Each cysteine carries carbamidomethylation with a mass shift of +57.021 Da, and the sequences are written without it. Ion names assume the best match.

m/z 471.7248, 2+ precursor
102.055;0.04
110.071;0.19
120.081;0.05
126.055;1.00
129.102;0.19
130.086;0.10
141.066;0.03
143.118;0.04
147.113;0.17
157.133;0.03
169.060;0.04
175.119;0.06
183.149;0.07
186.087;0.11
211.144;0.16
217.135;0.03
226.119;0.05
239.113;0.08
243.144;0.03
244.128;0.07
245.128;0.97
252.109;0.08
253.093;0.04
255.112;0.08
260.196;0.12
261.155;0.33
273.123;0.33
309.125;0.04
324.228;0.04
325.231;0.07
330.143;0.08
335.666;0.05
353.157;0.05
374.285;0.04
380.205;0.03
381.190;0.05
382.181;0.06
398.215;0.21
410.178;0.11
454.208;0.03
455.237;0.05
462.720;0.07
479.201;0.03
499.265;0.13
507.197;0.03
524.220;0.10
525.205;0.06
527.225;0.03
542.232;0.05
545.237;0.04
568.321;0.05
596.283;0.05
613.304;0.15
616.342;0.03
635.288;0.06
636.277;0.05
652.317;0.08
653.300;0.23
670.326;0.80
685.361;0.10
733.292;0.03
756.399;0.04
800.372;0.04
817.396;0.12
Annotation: [(147.11, "y1 +K"), (261.16, "y2 +N"), (398.22, "y3 +H"), (499.27, "y4 +T"), (613.30, "y5 +N"), (670.33, "y6 +G"), (335.67, "y6++"), (817.40, "y7 +F"), (126.06, "b1 +[+27.9949]-P"), (273.12, "b2 +F"), (330.14, "b3 +G"), (545.24, "b5 +NT"), (129.10, "y1-H2O"), (130.09, "y1-NH3"), (243.14, "y2-H2O"), (244.13, "y2-NH3"), (380.21, "y3-H2O"), (381.19, "y3-NH3"), (596.28, "y5-NH3"), (652.32, "y6-H2O"), (653.30, "y6-NH3"), (800.37, "y7-NH3"), (255.11, "b2-H2O"), (527.23, "b5-H2O"), (245.13, "a2"), (462.72, "precursor-H2O++"), (239.11, "TH internal"), (252.11, "HN internal"), (353.16, "NTH internal"), (410.18, "GNTH internal"), (110.07, "immonium H"), (120.08, "immonium F")]
Putative IDs:
* [+27.9949]-PFGNTHNK (very likely)
Modified residues: formylation on the N-terminus
Chemical formula: C41H59N13O13
Calculated monoisotopic mass: 941.4355 Da
Precursor mass error: -0.5 ppm
Share of listed intensity explained: 77%
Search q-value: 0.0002
From protein: Creatine kinase M-type (Ckm, P07310)
Location: 2-9
Species: Mus musculus
Observed mass: 941.435 Da
Stretches of unproven order: none

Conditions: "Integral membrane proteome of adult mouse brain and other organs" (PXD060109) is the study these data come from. Organism of origin: Mus musculus. Conditions of this sample: genotype: wild type; material: skeletal muscle; extract: integral membrane fraction (carbonate-extracted); time: adult. The digest was prepared with trypsin.